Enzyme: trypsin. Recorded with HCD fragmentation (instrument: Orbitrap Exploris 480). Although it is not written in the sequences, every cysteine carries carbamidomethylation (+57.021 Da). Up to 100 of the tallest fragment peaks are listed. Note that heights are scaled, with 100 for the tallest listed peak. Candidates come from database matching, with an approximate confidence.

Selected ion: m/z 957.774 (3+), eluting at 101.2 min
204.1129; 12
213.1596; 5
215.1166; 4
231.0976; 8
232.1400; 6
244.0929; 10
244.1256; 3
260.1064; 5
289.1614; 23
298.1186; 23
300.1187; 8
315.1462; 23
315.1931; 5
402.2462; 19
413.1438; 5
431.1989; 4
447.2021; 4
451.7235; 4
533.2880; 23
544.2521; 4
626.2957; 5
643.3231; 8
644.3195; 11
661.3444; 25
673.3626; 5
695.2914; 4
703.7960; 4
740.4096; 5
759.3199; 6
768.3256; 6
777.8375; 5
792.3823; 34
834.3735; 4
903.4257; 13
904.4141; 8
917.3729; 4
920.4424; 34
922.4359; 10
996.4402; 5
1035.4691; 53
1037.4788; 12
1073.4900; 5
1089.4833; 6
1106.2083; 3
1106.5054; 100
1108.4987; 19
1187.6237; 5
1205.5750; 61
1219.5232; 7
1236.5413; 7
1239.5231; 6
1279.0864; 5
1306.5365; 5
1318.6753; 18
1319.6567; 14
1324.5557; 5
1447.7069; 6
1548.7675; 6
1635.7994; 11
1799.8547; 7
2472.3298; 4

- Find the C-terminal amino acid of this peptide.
  Arginine, i.e. R.

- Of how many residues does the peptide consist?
  25 residues in total.

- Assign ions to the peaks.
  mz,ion
232.1400,y2+ +GR
289.1614,y3+ +G
402.2462,y4+ +L
533.2880,y5+ +M
661.3444,y6+ +Q
792.3823,y7+ +M
920.4424,y8+ +Q
1035.4691,y9+ +D
1106.5054,y10+ +A
1205.5750,y11+ +V
1318.6753,y12+ +I
1447.7069,y13+ +E
1548.7675,y14+ +T
1635.7994,y15+ +S
1279.0864,y23++
315.1462,b2+ +WQ
1236.5413,b10+
215.1166,y2-NH3+
644.3195,y6-NH3+
903.4257,y8-NH3+
1089.4833,y10-NH3+
298.1186,b2-NH3+
413.1438,b3-NH3+
1306.5365,b11-NH3+
703.7960,b12-H2O++
768.3256,b13-H2O++
213.1596,int IV
231.0976,int TE
244.0929,int QD
260.1064,int QM

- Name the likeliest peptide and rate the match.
  WQDQSGQDKYSTEIVADQMQMLGGR
Probability: 99%

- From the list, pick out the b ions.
  b2 and b10.

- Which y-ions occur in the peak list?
  y2, y3, y4, y5, y6, y7, y8, y9, y10, y11, y12, y13, y14, y15 and y23.

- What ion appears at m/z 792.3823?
  m/z 792.3823 is assigned as y7+, that is, the last 7 residues (MQMLGGR), charge 1+.

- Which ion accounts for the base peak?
  At m/z 1106.5054: y10+, corresponding to the last 10 residues (ADQMQMLGGR), charge 1+.